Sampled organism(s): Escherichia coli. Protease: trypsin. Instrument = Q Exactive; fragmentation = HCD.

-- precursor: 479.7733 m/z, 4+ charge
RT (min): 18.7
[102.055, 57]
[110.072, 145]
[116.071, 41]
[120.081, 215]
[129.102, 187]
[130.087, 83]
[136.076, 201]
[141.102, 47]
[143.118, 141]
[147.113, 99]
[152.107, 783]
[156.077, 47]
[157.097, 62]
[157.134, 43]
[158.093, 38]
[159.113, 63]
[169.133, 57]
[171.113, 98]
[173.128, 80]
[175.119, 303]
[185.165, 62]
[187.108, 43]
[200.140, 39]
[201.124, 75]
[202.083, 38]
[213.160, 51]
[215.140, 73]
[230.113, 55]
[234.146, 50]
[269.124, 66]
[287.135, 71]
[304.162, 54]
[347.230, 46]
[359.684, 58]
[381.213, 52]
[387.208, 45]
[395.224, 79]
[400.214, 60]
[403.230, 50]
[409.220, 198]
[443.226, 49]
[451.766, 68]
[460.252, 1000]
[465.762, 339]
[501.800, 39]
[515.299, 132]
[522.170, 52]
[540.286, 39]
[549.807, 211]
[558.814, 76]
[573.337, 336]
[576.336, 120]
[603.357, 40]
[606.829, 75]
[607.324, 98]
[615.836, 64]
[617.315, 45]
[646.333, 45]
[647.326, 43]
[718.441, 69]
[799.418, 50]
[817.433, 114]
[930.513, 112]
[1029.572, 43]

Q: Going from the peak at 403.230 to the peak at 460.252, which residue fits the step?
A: The peaks are 57.022 apart, matching glycine (G) with residue mass 57.021.

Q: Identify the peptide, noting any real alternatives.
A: AVTAHHTVLVSNIIGVER
Probability correct: 99%
Close rivals: nothing close

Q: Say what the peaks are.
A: Imm-E (102.055) | Imm-H (110.072) | internal-GV-CO (129.102) | a(2) (143.118) | internal-GV (157.097) | y(1)-NH3 (158.093) | internal-VS-CO (159.113) | b(2) (171.113) | internal-VT-CO (173.128) | y(1) (175.119) | internal-VL-CO (185.165) | internal-VS (187.108) | internal-VT (201.124) | internal-SN (202.083) | internal-VL (213.160) | y(2)-NH3 (287.135) | y(2) (304.162) | b(7)^2 (359.684) | b(8)-H2O^2 (400.214) | y(3) (403.230) | b(8)^2 (409.220) | y(4)-NH3 (443.226) | y(4) (460.252) | b(9)^2 (465.762) | b(10)^2 (515.299) | b(11)-H2O^2 (549.807) | b(11)^2 (558.814) | y(5) (573.337) | b(12)-H2O^2 (606.829) | b(12)-NH3^2 (607.324) | b(12)^2 (615.836) | b(6) (617.315) | b(8)-H2O (799.418) | b(8) (817.433) | b(9) (930.513)

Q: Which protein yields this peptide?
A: Biosynthetic arginine decarboxylase (speA, Q8XCX9), residues 364 to 381.